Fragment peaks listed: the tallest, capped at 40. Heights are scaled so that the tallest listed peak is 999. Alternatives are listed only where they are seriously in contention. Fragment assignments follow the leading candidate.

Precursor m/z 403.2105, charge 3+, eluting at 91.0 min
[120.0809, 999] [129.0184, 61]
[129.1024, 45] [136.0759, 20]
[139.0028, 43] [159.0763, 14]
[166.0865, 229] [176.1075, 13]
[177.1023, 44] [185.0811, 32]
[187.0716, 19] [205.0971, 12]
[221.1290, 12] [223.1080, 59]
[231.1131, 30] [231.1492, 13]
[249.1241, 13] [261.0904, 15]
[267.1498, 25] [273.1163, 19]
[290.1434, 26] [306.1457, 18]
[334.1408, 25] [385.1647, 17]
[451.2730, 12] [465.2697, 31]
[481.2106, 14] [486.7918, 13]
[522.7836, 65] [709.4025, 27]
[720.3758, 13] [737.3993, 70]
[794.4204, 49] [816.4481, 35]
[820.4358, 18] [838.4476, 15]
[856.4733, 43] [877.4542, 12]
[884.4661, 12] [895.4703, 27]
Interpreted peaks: y1+ +F (166.0865), y2+ +G (223.1080), b2++ +KK (129.1024), b6+ (737.3993), b7+ +F (884.4661), y2-H2O+ (205.0971), y3-H2O+ (306.1457), b6-NH3+ (720.3758), a6+ (709.4025), a7+ (856.4733), TG internal (159.0763), GE internal (187.0716), FT-CO internal (221.1290), FT-H2O internal (231.1131), FT internal (249.1241), FGE internal (334.1408), FFGE internal (481.2106), imm F (120.0809)
Likeliest peptide: KKFFGEFTGF
Match confidence: 99%
Modified residues: none | Intensity explained: 73% | From protein: 116 kDa U5 small nuclear ribonucleoprotein component (EFTUD2, Q15029) | Residues: 421-430 | Protein's organism: Homo sapiens

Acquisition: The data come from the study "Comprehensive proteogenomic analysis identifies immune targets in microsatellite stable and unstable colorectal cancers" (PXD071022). Organism of origin: Homo sapiens. Experimental condition: material: primary tumor tissue (colon); clinical group: colorectal adenocarcinoma; extract: HLA class I peptides (W6/32 immunoprecipitation). The spectra come from peptides that were not subjected to protease digestion. Note that the instrument was Orbitrap Ascend.